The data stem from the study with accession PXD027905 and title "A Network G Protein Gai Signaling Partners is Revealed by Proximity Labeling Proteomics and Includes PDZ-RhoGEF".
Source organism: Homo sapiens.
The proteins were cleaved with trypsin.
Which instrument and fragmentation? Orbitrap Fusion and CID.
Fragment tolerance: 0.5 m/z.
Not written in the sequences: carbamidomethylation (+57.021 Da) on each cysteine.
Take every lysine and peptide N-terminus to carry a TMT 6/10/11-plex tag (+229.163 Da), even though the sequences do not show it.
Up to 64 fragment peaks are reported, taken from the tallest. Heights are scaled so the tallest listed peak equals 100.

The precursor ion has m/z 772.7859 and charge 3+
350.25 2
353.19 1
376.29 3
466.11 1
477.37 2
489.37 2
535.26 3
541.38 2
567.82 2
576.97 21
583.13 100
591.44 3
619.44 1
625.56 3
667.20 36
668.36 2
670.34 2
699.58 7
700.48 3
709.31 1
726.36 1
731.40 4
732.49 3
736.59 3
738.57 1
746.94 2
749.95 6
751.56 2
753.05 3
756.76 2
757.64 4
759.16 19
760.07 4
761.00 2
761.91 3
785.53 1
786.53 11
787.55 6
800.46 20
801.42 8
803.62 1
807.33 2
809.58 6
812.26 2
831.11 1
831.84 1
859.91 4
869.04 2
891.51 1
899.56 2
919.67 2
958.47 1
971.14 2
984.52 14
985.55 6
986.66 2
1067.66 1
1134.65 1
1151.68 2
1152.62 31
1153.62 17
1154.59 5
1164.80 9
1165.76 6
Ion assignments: [(376.29, "y(1)+ +K"), (489.37, "y(2)+ +I"), (699.58, "y(4)+ +PI"), (786.53, "y(5)+ +S"), (1164.80, "y(9)+"), (583.13, "y(9)++"), (667.20, "y(11)++ +PA"), (759.16, "y(13)++ +PS"), (535.26, "b(3)+ +M(ox)AS"), (800.46, "b(6)+ +PPA"), (984.52, "b(8)+ +PS"), (1152.62, "b(10)+ +PA"), (576.97, "b(10)++"), (625.56, "b(11)++ +P"), (809.58, "b(15)++"), (749.95, "y(13)-H2O++"), (567.82, "b(10)-H2O++"), (787.55, "y(5)+ M+1"), (801.42, "b(6)+ M+1"), (985.55, "b(8)+ M+1"), (1153.62, "b(10)+ M+1"), (1165.76, "y(9)+ M+1")]
Leading candidate: M(ox)ASPPAPSPAPPAISPIIK [0.99]
Modifications: oxidation on M1; Bonds covered: 9 of 18; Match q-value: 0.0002; Protein's organism: Homo sapiens; Order not shown by the fragments: M1-S3, P4-A6, P7-S8, P9-A10, P12-I14, P16-I17